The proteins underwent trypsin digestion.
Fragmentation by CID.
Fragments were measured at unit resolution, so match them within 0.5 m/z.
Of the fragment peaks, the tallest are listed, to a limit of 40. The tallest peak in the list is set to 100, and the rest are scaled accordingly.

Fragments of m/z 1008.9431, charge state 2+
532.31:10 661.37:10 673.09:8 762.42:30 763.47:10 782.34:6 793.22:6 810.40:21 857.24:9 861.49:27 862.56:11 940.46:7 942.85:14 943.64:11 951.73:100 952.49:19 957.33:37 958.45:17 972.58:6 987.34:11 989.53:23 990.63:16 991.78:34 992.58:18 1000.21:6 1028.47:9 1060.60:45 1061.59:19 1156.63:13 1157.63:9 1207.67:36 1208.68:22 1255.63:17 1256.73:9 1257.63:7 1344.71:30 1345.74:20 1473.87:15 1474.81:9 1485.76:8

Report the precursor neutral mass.
2015.872 Da [(m/z − 1.00728) × 2].

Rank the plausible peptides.
DGNQEEHFAQVTENWGR (prob. 99%)

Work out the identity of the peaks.
- 532.31: y4
- 661.37: y5
- 762.42: y6
- 861.49: y7
- 989.53: y8
- 1060.60: y9
- 1207.67: y10
- 1344.71: y11
- 673.09: y11 2+
- 1473.87: y12
- 951.73: y16 2+
- 810.40: b7
- 957.33: b8
- 1028.47: b9
- 1156.63: b10
- 1255.63: b11
- 1485.76: b13
- 972.58: y8-NH3
- 940.46: b8-NH3
- 782.34: a7
- 1000.21: parent-H2O 2+
- 763.47: y6 isotope
- 862.56: y7 isotope
- 958.45: b8 isotope
- 990.63: y8 isotope
- 1061.59: y9 isotope
- 1157.63: b10 isotope
- 1208.68: y10 isotope
- 1256.73: b11 isotope
- 1345.74: y11 isotope
- 1474.81: y12 isotope